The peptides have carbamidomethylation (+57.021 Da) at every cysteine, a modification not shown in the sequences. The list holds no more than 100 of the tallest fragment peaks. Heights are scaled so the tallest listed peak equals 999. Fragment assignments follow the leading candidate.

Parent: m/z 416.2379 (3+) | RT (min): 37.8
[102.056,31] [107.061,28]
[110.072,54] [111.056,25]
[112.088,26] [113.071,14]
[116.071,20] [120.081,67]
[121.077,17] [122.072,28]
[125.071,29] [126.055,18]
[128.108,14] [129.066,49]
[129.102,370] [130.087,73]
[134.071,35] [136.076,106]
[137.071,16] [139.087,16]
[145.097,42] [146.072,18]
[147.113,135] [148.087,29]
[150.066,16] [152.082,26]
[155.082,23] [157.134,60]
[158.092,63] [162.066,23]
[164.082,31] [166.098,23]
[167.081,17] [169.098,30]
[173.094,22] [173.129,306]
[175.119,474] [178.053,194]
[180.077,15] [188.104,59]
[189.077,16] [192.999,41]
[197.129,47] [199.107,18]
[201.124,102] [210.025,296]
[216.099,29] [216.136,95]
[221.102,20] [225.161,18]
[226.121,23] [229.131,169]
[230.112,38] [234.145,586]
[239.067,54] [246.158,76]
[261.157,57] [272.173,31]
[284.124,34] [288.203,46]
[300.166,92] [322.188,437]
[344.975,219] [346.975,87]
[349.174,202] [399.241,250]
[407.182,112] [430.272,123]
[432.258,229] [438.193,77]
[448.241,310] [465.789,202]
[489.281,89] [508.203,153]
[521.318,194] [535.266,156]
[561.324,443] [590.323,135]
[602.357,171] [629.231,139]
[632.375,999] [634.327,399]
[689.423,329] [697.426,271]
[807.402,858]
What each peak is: y1 147.113, y2 234.145, y3 349.174, y4 448.241, y5 561.324, y6 689.423, y8²⁺ 430.272, y9²⁺ 465.789, b2 216.099, y1-H2O 129.102, y1-NH3 130.087, y2-H2O 216.136, a2 188.104, internal TAG 230.112
Suggested sequence: NTTAGLKLVDSK (prob. 0.99)
Modified residues: none | Monoisotopic mass: 1245.6929 Da | Precursor error: -0.8 ppm | Matched intensity: 27% | Backbone bonds with an ion: 9 of 11 | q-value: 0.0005 | Protein match: Photosystem I reaction center subunit psaK, chloroplastic (PSAK, P14225) | Position in protein: 60-71 | Stretches of unproven order: N1-T2, G5-L6

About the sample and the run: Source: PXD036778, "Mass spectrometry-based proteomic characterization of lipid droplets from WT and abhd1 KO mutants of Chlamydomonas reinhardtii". Derived from Chlamydomonas reinhardtii. Sample details: material: isolated lipid droplets; treatment: nitrogen starvation; genotype: wild type. The peptides come from proteins digested with trypsin. Tandem mass spectra were obtained on Q Exactive HF.